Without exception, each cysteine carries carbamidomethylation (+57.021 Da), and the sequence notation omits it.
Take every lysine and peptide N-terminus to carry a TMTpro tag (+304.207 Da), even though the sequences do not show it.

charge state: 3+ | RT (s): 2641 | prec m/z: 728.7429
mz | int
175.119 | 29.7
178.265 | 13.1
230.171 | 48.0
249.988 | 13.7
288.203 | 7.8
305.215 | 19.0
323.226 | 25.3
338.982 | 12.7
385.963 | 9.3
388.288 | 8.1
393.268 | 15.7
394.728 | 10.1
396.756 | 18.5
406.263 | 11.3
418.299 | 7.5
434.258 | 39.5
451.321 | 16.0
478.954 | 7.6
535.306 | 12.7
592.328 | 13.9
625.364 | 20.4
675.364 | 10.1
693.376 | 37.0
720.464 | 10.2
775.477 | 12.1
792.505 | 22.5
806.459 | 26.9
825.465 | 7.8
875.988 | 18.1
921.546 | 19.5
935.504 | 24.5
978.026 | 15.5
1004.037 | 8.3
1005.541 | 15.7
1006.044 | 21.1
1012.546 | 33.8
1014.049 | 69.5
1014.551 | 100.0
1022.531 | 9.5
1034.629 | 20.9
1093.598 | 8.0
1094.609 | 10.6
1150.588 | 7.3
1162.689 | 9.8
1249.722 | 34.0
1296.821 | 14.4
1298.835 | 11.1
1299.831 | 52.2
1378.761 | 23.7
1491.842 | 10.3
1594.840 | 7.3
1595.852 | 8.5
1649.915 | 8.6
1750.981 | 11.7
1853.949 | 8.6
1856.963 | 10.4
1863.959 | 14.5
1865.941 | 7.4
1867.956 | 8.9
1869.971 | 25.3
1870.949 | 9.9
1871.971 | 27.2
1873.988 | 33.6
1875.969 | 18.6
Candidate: ETGTLESQLEANKR
Confidence: almost certain, 99%
Competing matches: -
Theoretical neutral mass: 2183.2043 Da
Cleavages seen: 11 of 13
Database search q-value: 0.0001
Taxon: Mus musculus
Measured neutral mass: 2183.207 Da
Peak annotations: y1 at 175.119, cleaved tag at 305.215, y4 2+ at 396.756, a1 at 406.263, b1 at 434.258, b2 at 535.306, b3 at 592.328, y8 2+ at 625.364, b4-H2O at 675.364, b4 at 693.376, y4-NH3 at 775.477, y4 at 792.505, b5 at 806.459, y12 2+ at 825.465, y13 2+ at 875.988, y5 at 921.546, b6 at 935.504, b7 at 1022.531, y6 at 1034.629, b8 at 1150.588, y7 at 1162.689, y8 at 1249.722, y9 at 1378.761, y10 at 1491.842, y12 at 1649.915, y13 at 1750.981

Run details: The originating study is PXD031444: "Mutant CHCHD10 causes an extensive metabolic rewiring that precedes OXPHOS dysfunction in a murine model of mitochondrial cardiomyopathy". Sample source (organism): Mus musculus. Conditions of this sample: material: heart. Protease: trypsin. Fragmentation was carried out by HCD, with Orbitrap Fusion Lumos as the instrument.